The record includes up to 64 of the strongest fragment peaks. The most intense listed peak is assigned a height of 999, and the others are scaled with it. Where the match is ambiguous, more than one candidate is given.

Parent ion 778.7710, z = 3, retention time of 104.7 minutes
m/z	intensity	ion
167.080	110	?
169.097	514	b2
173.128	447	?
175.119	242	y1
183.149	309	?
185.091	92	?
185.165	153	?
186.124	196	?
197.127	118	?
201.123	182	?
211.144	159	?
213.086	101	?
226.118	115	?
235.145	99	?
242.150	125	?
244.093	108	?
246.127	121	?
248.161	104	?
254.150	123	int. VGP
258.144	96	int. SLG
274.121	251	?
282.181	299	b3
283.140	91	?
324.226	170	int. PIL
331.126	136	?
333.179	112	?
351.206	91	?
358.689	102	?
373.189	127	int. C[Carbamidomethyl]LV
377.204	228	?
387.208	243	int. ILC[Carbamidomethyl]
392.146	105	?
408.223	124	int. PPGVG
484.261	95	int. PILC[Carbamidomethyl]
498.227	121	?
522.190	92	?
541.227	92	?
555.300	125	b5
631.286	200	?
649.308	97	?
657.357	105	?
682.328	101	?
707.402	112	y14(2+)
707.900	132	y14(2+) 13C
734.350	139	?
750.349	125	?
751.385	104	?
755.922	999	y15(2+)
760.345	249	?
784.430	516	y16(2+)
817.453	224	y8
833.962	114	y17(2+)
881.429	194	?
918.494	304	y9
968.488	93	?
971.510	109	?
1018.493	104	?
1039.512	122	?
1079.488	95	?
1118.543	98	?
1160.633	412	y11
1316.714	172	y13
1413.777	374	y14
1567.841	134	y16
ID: APILC[Carbamidomethyl]LVGPPGVGK[Carbamidomethyl]TSLGQSVAR, more likely than not, 75%
Neutral mass: 2333.291 Da

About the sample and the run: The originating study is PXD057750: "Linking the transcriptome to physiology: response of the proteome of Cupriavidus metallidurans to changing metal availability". The biological source of the sample is Cupriavidus metallidurans CH34. Digestion: trypsin. Instrument: Orbitrap Exploris 480; fragmentation: HCD.